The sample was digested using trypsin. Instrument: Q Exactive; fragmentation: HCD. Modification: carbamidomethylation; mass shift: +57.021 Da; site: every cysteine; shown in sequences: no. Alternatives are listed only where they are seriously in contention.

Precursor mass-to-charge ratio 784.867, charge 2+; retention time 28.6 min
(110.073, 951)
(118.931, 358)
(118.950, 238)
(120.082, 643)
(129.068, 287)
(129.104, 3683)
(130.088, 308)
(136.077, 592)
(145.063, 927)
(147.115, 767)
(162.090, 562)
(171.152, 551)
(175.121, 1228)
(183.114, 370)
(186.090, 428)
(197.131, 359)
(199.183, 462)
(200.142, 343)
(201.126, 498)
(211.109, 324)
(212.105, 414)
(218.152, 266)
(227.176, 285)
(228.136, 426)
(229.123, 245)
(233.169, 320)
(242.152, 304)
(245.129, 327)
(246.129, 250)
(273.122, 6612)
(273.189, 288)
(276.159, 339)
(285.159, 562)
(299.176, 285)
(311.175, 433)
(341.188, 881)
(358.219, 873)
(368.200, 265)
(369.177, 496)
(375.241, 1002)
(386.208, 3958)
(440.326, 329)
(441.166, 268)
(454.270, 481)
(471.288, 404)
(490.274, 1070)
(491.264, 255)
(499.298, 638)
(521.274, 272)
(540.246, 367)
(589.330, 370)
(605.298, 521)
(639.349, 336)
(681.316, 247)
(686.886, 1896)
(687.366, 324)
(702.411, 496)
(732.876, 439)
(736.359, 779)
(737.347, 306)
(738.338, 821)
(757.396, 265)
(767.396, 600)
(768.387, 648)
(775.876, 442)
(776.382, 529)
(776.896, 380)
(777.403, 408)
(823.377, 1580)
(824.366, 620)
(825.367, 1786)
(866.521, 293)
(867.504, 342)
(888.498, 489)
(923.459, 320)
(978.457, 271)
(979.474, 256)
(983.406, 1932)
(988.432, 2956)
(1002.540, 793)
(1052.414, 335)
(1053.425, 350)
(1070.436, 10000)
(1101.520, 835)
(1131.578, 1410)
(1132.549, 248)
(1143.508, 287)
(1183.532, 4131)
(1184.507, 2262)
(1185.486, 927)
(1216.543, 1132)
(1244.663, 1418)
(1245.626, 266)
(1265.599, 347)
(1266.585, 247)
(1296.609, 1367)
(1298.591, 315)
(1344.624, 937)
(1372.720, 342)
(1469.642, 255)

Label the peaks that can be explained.
- y1 +R, 175.121
- y3 +TV, 375.241
- y4 +D, 490.274
- y5 +D, 605.298
- y7 +SM, 823.377
- y8 +C, 983.406
- y9 +S, 1070.436
- y10 +I, 1183.532
- y11 +L, 1296.609
- b2 +SG, 145.063
- b3 +Q, 273.122
- b4 +L, 386.208
- b5 +I, 499.298
- b4-H2O, 368.200
- b4-NH3, 369.177
- a3, 245.129
- internal IS-H2O, 183.114
- internal GQ, 186.090
- internal LI-CO, 199.183
- internal IS, 201.126
- internal LI, 227.176
- internal QL, 242.152
- internal GQL, 299.176

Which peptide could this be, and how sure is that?
#1 SGQLISCSMDDTVR (99%)

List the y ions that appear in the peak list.
y1, y3, y4, y5, y7, y8, y9, y10 and y11.

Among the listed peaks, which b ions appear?
b2, b3, b4 and b5.

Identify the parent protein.
WD repeat-containing protein 1 (WDR1, O75083), residues 376 to 389.